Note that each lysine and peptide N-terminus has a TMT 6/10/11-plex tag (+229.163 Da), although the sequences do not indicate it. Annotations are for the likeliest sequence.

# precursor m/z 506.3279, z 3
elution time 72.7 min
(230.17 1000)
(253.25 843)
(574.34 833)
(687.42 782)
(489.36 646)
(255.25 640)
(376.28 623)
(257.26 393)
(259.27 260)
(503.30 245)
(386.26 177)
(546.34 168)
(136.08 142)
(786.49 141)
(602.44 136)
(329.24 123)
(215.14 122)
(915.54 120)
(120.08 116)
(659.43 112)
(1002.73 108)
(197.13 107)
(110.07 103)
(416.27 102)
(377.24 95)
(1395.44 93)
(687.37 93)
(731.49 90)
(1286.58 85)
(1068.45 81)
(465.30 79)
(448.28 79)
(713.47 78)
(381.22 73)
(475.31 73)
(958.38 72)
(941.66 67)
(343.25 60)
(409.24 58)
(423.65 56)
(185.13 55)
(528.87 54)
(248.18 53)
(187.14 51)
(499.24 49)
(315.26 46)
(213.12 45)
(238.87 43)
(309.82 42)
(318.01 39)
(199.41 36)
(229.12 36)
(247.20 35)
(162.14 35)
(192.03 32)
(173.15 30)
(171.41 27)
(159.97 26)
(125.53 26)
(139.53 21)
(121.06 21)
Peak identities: 230.17 [whole tag] | 329.24 [b1] | 376.28 [y1] | 416.27 [b2] | 475.31 [a3] | 489.36 [y2] | 503.30 [b3] | 546.34 [a4] | 574.34 [b4] | 602.44 [y3] | 659.43 [a5] | 687.42 [b5] | 713.47 [y4-H2O] | 731.49 [y4] | 786.49 [b6] | 915.54 [b7]
Best match: VSSALVEILK (0.99)
Mods: only the fixed ones; Calculated mass: 1515.9642 Da; Bonds covered: 9 of 9; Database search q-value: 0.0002; Protein match: Ketose-bisphosphate aldolase class-II family protein (KIW84_010804, A0A9D4YKT7); Position in protein: 1008-1017; Measured neutral mass: 1515.962 Da; Order not fixed by the main ion series: none

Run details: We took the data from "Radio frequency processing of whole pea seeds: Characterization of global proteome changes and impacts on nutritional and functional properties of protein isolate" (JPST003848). Sampled organism(s): Lathyrus oleraceus subsp. oleraceus. Conditions of this sample: material: seed protein isolate. Protein cleavage by trypsin. Spectra were acquired on Q Exactive.